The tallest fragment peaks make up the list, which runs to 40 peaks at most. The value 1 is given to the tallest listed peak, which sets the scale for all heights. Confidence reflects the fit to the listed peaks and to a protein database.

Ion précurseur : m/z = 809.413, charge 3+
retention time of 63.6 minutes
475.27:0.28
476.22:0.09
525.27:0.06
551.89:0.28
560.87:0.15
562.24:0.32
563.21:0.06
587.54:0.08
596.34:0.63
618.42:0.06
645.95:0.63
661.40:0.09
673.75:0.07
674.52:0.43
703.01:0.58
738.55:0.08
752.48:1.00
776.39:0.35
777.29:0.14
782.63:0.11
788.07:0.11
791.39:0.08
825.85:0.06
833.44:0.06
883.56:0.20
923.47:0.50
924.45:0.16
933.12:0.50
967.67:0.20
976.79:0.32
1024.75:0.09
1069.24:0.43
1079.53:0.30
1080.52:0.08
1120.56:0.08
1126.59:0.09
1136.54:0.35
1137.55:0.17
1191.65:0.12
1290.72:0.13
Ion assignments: 475.27 = y4, 562.24 = y5, 661.40 = y6, 776.39 = y7, 923.47 = y8, 1079.53 = y10, 1136.54 = y11, 618.42 = y12^2+, 833.44 = b6, 525.27 = b8^2+, 1120.56 = b9, 560.87 = b9^2+, 1191.65 = b10, 596.34 = b10^2+, 1290.72 = b11, 645.95 = b11^2+, 674.52 = b12^2+, 703.01 = b13^2+, 752.48 = b14^2+, 825.85 = b15^2+, 883.56 = b16^2+, 933.12 = b17^2+, 976.79 = b18^2+, 1069.24 = b20^2+, 1126.59 = b21^2+, 967.67 = b18-H2O^2+, 1024.75 = b19-H2O^2+, 476.22 = y4 isotope, 563.21 = y5 isotope, 777.29 = y7 isotope, 924.45 = y8 isotope, 1080.52 = y10 isotope, 1137.55 = y11 isotope
Hits:
1) [TMTpro]-R[Deamidated]GTGGVDTAAVGGVFDVSNADR (0.80)
2) none of these (0.20)
Neutral mass: 2425.217 Da

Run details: Sampled organism(s): Homo sapiens. Recorded for this sample: material: retina (macular punch inferior to fovea); mixed in multiplex: post-mortem interval 12 h and 18 h, 7 donors; fraction: high pH fraction 21% acetonitrile. The proteins had been digested by trypsin. Spectra were acquired by CID fragmentation; the instrument was Orbitrap Eclipse. Expect fragment mass errors of up to 0.5 m/z.